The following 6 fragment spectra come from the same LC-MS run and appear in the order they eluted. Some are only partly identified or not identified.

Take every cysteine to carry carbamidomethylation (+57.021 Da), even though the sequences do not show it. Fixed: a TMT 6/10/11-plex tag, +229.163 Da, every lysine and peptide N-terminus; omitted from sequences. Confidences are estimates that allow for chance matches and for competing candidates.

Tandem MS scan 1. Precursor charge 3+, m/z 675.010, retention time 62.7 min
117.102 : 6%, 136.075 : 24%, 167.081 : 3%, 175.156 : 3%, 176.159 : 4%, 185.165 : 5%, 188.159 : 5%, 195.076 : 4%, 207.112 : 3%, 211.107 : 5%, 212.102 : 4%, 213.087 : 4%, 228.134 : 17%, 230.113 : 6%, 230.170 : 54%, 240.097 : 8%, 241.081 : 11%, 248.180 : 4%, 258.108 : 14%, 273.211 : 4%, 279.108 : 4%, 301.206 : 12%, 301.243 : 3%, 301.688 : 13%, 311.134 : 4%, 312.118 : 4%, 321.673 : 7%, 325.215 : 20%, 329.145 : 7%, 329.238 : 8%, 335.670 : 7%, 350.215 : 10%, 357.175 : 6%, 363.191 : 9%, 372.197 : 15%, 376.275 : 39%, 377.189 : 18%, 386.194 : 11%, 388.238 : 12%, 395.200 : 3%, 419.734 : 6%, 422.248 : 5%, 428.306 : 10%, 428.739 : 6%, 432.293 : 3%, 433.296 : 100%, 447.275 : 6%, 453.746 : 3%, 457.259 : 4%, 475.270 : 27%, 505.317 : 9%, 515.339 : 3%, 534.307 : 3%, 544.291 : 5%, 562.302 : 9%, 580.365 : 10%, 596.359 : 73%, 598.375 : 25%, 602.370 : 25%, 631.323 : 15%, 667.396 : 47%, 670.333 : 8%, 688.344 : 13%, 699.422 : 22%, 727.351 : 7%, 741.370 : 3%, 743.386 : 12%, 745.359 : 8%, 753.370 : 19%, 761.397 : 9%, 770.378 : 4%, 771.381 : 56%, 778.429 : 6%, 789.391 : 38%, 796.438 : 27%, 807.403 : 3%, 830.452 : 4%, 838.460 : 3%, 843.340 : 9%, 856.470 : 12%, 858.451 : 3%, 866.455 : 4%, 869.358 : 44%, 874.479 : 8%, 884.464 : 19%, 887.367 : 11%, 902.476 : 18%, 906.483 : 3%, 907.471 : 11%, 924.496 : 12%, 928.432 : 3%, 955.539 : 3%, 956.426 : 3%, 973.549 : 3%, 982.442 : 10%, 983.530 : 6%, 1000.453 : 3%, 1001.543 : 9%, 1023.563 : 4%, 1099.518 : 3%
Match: ASSSS[Phospho]GTIVQEAYGK
Confidence: 0.95
Calculated mass: 2022.0076 Da
Share of listed intensity explained: 57%
Bonds covered: 12 of 14
From protein: Nesprin-2 (SYNE2, Q8WXH0)
Ions assigned: 136.075 immonium Y; 228.134 int VQ; 230.113 int QE-CO; 230.170 cleaved tag; 240.097 int QE-H2O; 258.108 int QE; 273.211 a_1; 301.206 b_1; 311.134 int QEA-H2O; 329.145 int QEA; 357.175 int VQE; 376.275 y_1; 388.238 b_2; 433.296 y_2; 447.275 a_3; 453.746 y_6-H2O^2; 457.259 b_3-H2O; 475.270 b_3; 534.307 a_4; 544.291 b_4-H2O; 562.302 b_4; 596.359 y_3; 631.323 b_5-H3PO4; 667.396 y_4; 688.344 b_6-H3PO4; 778.429 y_5-H2O; 789.391 b_7-H3PO4; 796.438 y_5; 869.358 b_7-H2O; 887.367 b_7; 902.476 b_8-H3PO4; 906.483 y_6-H2O; 907.471 y_6-NH3; 924.496 y_6; 982.442 b_8-H2O; 1000.453 b_8; 1001.543 b_9-H3PO4; 1023.563 y_7; 1099.518 b_9

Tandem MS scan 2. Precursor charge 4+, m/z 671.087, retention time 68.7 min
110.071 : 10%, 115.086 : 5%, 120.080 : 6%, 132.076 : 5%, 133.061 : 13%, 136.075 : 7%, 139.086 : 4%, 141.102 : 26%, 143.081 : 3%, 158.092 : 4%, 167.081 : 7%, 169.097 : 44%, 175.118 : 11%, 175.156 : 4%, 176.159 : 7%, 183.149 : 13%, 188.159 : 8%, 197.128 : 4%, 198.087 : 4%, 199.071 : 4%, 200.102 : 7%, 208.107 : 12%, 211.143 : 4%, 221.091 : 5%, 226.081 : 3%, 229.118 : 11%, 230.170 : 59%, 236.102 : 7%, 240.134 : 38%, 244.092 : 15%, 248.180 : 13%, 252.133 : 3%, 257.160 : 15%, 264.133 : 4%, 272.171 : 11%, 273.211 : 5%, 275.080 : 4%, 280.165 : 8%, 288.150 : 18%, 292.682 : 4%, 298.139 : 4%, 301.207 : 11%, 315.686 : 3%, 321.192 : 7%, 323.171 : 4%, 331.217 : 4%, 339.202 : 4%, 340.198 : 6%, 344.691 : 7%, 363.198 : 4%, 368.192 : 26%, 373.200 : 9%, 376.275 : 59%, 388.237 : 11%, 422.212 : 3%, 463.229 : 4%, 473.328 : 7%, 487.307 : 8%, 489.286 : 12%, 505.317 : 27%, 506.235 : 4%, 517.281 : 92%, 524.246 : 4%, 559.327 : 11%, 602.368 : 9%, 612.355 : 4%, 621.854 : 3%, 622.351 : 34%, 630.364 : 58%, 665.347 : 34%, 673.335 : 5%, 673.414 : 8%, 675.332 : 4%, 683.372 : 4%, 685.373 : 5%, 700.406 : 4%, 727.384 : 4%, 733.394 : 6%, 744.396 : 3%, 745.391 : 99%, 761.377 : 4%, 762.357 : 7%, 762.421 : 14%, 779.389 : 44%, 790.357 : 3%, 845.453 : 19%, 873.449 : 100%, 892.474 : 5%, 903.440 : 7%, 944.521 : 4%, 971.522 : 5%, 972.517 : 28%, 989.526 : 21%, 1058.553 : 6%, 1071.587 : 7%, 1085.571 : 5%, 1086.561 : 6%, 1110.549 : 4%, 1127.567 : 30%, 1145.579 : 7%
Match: ASEIDQVVPAAQSS[Phospho]PINCEK
Confidence: 0.85
Not ruled out: ASEIDQVVPAAQS[Phospho]SPINCEK - 0.10
Calculated mass: 2680.3185 Da
Share of listed intensity explained: 69%
Bonds covered: 14 of 19
From protein: Ubiquitin carboxyl-terminal hydrolase 1 (USP1, O94782)
Ions assigned under the best match: 115.086 int AA-CO; 141.102 int PA-CO; 143.081 int AA; 169.097 int PA; 183.149 int PI-CO; 197.128 int VP; 200.102 int AQ; 211.143 int PI; 229.118 int ID; 230.170 cleaved tag; 240.134 int PAA; 244.092 int DQ; 273.211 a_1; 275.080 int NC; 301.207 b_1; 339.202 int VPAA; 368.192 int PAAQ; 376.275 y_1; 388.237 b_2; 487.307 y_2-H2O; 489.286 a_3; 505.317 y_2; 517.281 b_3; 602.368 a_4; 612.355 b_4-H2O; 630.364 b_4; 665.347 y_3; 727.384 b_5-H2O; 745.391 b_5; 761.377 y_4-H2O; 762.357 y_4-NH3; 779.389 y_4; 845.453 a_6; 873.449 b_6; 892.474 y_5; 944.521 a_7; 971.522 y_6-H2O; 972.517 b_7; 989.526 y_6; 1058.553 y_7-H3PO4; 1071.587 b_8; 1145.579 y_8-H3PO4

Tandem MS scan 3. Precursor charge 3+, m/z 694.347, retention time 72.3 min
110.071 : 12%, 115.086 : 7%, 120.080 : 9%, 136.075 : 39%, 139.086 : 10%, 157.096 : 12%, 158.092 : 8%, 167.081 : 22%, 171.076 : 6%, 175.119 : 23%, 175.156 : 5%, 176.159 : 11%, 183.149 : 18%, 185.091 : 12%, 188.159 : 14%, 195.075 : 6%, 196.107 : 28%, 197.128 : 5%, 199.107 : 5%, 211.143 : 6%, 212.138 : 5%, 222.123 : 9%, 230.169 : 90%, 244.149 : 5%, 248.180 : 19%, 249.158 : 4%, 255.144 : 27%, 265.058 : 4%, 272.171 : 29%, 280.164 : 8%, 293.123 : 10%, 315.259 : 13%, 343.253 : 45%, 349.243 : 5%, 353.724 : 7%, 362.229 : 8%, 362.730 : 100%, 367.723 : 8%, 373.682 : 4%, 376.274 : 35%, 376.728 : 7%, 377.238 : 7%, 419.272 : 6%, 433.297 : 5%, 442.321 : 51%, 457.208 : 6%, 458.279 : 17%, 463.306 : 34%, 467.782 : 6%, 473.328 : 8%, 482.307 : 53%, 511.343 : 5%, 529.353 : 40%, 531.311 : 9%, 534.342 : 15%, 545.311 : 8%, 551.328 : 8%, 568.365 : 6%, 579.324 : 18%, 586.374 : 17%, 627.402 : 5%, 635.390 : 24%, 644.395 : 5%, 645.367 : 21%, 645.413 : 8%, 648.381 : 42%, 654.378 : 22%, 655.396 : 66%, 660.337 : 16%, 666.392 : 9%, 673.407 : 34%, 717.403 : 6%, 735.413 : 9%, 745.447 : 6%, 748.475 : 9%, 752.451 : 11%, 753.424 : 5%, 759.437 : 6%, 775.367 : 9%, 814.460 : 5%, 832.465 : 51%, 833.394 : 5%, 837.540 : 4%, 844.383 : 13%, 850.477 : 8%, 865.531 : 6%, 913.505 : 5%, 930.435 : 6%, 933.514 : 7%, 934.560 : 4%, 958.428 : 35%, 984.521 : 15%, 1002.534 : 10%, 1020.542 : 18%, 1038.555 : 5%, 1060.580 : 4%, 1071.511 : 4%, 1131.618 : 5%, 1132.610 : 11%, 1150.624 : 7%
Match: IVSGS[Phospho]PISTPSPS[Phospho]PLPR
Confidence: 0.90
Calculated mass: 2080.0210 Da
Share of listed intensity explained: 41%
Bonds covered: 10 of 16
From protein: YEATS domain-containing protein 2 (YEATS2, Q9ULM3)
Ions assigned: 158.092 y_1-NH3; 175.119 y_1; 230.169 cleaved tag; 255.144 y_2-NH3; 272.171 y_2; 315.259 a_1; 343.253 b_1; 373.682 y_6^2; 442.321 b_2; 457.208 y_8-NH3^2; 482.307 y_4; 511.343 b_3-H2O; 529.353 b_3; 551.328 y_5-H3PO4; 568.365 b_4-H2O; 586.374 b_4; 648.381 y_6-H3PO4; 655.396 b_5-H3PO4; 735.413 y_7-H3PO4; 752.451 b_6-H3PO4; 832.465 y_8-H3PO4; 833.394 y_7; 865.531 b_7-H3PO4; 930.435 y_8; 933.514 y_9-H3PO4; 1020.542 y_10-H3PO4

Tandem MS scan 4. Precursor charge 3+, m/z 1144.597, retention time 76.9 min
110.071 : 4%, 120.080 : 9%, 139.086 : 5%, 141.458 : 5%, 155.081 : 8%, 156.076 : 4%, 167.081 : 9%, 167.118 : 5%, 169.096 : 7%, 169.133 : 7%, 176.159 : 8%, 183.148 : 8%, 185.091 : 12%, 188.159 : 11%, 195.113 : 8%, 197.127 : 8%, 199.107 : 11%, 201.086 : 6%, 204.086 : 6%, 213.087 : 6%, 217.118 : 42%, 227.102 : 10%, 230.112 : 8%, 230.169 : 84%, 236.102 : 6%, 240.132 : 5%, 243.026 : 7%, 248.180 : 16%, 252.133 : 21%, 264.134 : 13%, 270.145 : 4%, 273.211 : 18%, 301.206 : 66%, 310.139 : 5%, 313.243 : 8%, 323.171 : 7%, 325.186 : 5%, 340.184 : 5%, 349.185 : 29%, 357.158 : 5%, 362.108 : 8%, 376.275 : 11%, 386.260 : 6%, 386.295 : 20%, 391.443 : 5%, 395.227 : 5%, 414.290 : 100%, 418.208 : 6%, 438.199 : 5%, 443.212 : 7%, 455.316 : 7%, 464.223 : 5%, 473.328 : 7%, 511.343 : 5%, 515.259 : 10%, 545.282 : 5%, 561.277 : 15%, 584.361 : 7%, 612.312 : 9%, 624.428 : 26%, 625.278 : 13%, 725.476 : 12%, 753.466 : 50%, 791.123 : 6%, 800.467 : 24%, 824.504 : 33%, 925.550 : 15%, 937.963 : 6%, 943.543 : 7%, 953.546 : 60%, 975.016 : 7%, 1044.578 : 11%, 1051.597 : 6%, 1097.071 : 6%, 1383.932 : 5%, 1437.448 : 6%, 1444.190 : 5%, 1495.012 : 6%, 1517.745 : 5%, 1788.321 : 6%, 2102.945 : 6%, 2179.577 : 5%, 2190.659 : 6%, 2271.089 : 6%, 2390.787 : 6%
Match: ALPLEAEPPPGPPS[Phospho]PSVTTEGQAVKPEPT
Confidence: 0.35
Not ruled out: ALPLEAEPPPGPPSPS[Phospho]VTTEGQAVKPEPT - 0.20; ALPLEAEPPPGPPSPSVTT[Phospho]EGQAVKPEPT - 0.15; ALPLEAEPPPGPPSPSVT[Phospho]TEGQAVKPEPT - 0.15
From protein: Zinc finger protein 276 (ZNF276, Q8N554)
Ions assigned under the best match: 155.081 int PG; 167.081 int PS-H2O; 167.118 int PP-CO; 185.091 int PS; 195.113 int PP; 199.107 y_2-H2O; 201.086 int EA; 217.118 y_2; 227.102 int EP; 230.169 cleaved tag; 252.133 int PPG; 273.211 a_1; 301.206 b_1; 340.184 int PLE; 349.185 int PPPG; 362.108 int PPS[Phospho]; 386.295 a_2; 414.290 b_2; 443.212 y_4; 455.316 int KP; 511.343 b_3; 584.361 int KPE; 624.428 b_4; 725.476 a_5; 753.466 b_5; 800.467 y_5; 824.504 b_6; 925.550 a_7; 953.546 b_7

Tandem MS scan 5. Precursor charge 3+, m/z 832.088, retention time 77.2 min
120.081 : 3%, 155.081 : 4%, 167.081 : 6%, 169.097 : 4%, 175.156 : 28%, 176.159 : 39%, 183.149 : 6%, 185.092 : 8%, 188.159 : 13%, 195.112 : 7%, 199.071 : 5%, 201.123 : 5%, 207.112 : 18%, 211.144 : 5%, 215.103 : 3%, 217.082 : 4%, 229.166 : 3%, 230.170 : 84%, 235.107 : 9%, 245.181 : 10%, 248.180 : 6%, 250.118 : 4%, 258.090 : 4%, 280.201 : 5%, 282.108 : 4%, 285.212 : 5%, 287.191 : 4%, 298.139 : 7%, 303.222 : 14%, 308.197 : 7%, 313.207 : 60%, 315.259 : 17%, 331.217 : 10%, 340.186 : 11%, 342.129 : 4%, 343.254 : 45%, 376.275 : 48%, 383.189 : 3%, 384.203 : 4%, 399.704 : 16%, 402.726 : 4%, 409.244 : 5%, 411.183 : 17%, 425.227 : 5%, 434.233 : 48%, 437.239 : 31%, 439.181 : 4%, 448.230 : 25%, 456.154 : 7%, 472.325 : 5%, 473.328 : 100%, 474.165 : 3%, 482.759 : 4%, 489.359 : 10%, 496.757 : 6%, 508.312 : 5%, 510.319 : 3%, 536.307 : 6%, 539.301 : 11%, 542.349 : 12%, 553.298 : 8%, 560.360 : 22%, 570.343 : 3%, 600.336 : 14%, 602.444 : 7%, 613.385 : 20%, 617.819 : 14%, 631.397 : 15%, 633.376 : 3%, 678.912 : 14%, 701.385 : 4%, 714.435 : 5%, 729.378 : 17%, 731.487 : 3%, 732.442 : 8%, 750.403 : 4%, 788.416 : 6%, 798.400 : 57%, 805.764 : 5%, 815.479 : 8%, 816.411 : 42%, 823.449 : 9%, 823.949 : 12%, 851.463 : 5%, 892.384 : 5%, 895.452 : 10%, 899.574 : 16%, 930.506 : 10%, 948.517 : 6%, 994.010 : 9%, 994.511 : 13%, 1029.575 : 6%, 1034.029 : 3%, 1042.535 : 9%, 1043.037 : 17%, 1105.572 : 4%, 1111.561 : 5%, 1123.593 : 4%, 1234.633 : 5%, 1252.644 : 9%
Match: T[Phospho]PPEDCEGPFRPAEILK
Confidence: 0.90
Calculated mass: 2493.2381 Da
Share of listed intensity explained: 22%
Bonds covered: 9 of 16
From protein: Nuclear pore complex protein Nup153 (NUP153, P49790)
Ions assigned: 120.081 immonium F; 230.170 cleaved tag; 245.181 y_2^2; 376.275 y_1; 383.189 a_1; 411.183 b_1; 489.359 y_2; 602.444 y_3; 678.912 y_10^2; 731.487 y_4; 823.449 y_12^2; 823.949 y_12^2 13C; 899.574 y_6; 994.010 y_15^2; 994.511 y_15^2 13C; 1034.029 y_16-NH3^2; 1042.535 y_16^2; 1043.037 y_16^2 13C

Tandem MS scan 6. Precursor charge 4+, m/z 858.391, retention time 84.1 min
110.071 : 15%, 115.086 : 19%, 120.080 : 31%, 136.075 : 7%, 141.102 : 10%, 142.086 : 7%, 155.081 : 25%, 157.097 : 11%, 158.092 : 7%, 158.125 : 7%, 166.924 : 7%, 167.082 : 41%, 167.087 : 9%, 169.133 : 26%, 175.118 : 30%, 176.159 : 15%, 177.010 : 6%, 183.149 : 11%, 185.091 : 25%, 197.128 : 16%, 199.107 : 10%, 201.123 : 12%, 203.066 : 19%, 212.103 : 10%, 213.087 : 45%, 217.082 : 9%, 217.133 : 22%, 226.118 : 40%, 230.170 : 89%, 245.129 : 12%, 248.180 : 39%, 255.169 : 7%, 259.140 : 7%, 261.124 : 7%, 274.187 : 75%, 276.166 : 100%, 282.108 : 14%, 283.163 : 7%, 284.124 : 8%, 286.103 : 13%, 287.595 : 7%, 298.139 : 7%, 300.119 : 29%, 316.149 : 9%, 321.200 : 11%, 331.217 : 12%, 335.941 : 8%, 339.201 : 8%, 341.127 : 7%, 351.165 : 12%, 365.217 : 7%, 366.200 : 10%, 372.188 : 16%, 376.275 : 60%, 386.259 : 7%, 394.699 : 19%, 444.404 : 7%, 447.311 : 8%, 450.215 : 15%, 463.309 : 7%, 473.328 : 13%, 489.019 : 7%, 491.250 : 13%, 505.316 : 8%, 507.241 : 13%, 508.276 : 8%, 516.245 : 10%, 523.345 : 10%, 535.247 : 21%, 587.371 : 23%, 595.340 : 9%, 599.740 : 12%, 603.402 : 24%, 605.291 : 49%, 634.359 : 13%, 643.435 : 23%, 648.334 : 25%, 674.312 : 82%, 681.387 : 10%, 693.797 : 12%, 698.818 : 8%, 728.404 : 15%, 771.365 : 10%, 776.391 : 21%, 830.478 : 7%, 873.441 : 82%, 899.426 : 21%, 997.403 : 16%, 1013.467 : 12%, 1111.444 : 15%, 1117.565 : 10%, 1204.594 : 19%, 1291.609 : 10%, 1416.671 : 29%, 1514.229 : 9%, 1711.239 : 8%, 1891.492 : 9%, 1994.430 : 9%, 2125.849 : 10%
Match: TCNS[Phospho]PQNSTDSVSDIVPDSPFPGALGSDTR
Confidence: 0.99
Calculated mass: 3429.5235 Da
Share of listed intensity explained: 44%
Bonds covered: 14 of 29
From protein: Ubiquitin carboxyl-terminal hydrolase 10 (USP10, Q14694)
Ions assigned: 120.080 immonium F; 158.092 y_1-NH3; 175.118 y_1; 226.118 int PGA; 230.170 cleaved tag; 259.140 y_2-NH3; 276.166 y_2; 282.108 int PDS-H2O; 298.139 int SDI-H2O; 300.119 int PDS; 316.149 int SDI; 331.217 b_1; 339.201 int PGAL; 491.250 b_2; 535.247 y_5; 605.291 b_3; 648.334 y_6; 674.312 b_4-H3PO4; 771.365 b_5-H3PO4; 776.391 y_8; 873.441 y_9; 899.426 b_6-H3PO4; 997.403 b_6; 1013.467 b_7-H3PO4; 1111.444 b_7; 1117.565 y_11; 1204.594 y_12; 1416.671 y_14

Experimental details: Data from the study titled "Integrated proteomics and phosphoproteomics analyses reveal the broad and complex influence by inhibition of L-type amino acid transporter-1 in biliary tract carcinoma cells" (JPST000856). The material is from Homo sapiens. The proteins were cleaved with trypsin. Acquired on Q Exactive.